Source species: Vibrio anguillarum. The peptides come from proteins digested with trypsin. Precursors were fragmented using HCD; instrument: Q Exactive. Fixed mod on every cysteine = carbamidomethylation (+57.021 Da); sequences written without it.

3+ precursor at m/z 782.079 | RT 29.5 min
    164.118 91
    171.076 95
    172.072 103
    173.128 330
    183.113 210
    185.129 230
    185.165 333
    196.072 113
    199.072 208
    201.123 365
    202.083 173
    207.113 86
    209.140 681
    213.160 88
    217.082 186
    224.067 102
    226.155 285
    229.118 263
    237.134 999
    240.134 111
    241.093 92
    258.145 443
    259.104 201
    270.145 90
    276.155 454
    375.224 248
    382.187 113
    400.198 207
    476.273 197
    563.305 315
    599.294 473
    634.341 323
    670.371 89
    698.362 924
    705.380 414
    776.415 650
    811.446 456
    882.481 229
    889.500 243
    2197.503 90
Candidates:
1. HVYAQVIASNGSEVIAAASTVEK 0.99
Mods: none
Calculated mass: 2343.2070 Da
Intensity explained: 91%
Cleavages seen: 14 of 22
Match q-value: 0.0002
Precursor neutral mass: 2343.215 Da
Residues whose order the peaks leave open: H1-V2, A4-Q5, S9-V14, E22-K23
Assignments: {"237.134": "b_2", "698.362": "b_6", "209.140": "a_2", "776.415": "y_8", "599.294": "b_5", "811.446": "b_7", "276.155": "y_2", "258.145": "y_2-H2O", "705.380": "y_7", "201.123": "internal TV", "185.165": "internal VI-CO", "173.128": "internal TV-CO", "634.341": "y_6", "563.305": "y_5", "229.118": "internal EV", "375.224": "y_3", "889.500": "y_9", "185.129": "internal IA", "882.481": "b_8", "183.113": "internal TV-H2O", "199.072": "internal SE-H2O", "400.198": "b_3", "259.104": "internal SNG", "476.273": "y_4", "217.082": "internal SE", "202.083": "internal SN", "382.187": "b_3-H2O", "172.072": "internal NG", "241.093": "internal SNG-H2O", "670.371": "a_6", "213.160": "internal VI"}